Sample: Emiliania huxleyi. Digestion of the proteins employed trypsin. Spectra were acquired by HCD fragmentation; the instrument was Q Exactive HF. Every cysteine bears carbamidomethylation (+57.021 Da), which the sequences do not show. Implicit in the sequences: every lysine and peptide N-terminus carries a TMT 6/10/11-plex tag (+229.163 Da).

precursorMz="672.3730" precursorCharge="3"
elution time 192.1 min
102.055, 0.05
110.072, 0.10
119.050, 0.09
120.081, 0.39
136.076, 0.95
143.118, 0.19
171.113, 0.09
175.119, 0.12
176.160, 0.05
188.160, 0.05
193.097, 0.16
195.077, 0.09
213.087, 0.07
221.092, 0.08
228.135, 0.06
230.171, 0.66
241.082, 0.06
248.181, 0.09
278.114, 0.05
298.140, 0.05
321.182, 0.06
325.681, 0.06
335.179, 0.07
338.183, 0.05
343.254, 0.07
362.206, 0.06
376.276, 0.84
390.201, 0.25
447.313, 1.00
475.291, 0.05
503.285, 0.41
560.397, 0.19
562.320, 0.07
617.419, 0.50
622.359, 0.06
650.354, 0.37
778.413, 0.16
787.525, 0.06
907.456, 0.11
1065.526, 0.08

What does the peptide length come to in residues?
Residue count: 14.

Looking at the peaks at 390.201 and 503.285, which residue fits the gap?
Subtraction gives 113.084, which matches the residue mass of leucine or isoleucine (L/I) (113.084).

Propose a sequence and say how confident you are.
* CLFQETGYGLGLAK (prob. 99%)

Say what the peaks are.
y2+ = 447.31 | imm(Y) = 136.08 | y1+ = 376.28 | tag ion = 230.17 | y4+ = 617.42 | b2+ = 503.29 | imm(F) = 120.08 | b3+ = 650.35 | b1+ = 390.20 | y3+ = 560.40 | internal-GL-CO = 143.12 | internal-GY-CO = 193.10 | b4+ = 778.41 | b5+ = 907.46 | internal-GL = 171.11 | b7+ = 1065.53 | internal-GY = 221.09 | internal-GLG = 228.14 | a1+ = 362.21 | y6+ = 787.53 | a3+ = 622.36 | a2+ = 475.29 | internal-GYG = 278.11 | imm(E) = 102.06

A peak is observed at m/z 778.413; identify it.
The peak at m/z 778.413 is b4+: the first 4 residues (CLFQ), charge 1+.